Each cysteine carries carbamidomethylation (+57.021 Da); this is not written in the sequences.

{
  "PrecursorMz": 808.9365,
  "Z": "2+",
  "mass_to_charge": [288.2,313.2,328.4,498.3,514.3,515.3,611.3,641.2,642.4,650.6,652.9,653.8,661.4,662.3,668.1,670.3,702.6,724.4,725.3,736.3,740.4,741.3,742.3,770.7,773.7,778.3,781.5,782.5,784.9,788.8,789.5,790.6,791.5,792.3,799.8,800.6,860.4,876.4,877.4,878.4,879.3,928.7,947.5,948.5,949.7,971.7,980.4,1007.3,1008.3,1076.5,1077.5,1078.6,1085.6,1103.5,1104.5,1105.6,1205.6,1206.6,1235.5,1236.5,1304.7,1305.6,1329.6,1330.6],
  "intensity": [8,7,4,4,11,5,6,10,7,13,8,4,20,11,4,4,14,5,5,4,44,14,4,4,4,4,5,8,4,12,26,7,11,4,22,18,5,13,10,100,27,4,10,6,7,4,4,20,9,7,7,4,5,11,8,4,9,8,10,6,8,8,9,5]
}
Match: NVVVEEASKFPELR
Match probability: 0.99
Other candidates: none
Molecular formula: C72H117N19O23 | Calculated mass: 1615.8570 Da | Error: +0.9 ppm | Backbone bonds with an ion: 10 of 13 | Precursor neutral mass: 1615.858 Da
Fragment ions: y2 288.2, b3 313.2, y4 514.3, y11^2 652.9, y5 661.4, y5 13C 662.3, b6 670.3, y12^2 702.6, b7-NH3 724.4, b7 741.3, b7 13C 742.3, y6 789.5, y6 13C 790.6, precursor-H2O^2 799.8, y7 876.4, y8 947.5, y8 13C 948.5, y9 1076.5, b10-H2O 1085.6, b10 1103.5, b10 13C 1104.5, y10 1205.6, y11 1304.7, b12 1329.6, b12 13C 1330.6

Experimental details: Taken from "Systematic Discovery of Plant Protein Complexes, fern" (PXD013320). The sample analysed here came from Ceratopteris richardii. Recorded for this sample: run type: fraction series; material: frond extract; extract: native extract, size exclusion chromatography. Protein digestion was performed with trypsin. These spectra were measured on Orbitrap Fusion. Fragment tolerance: 0.5 m/z.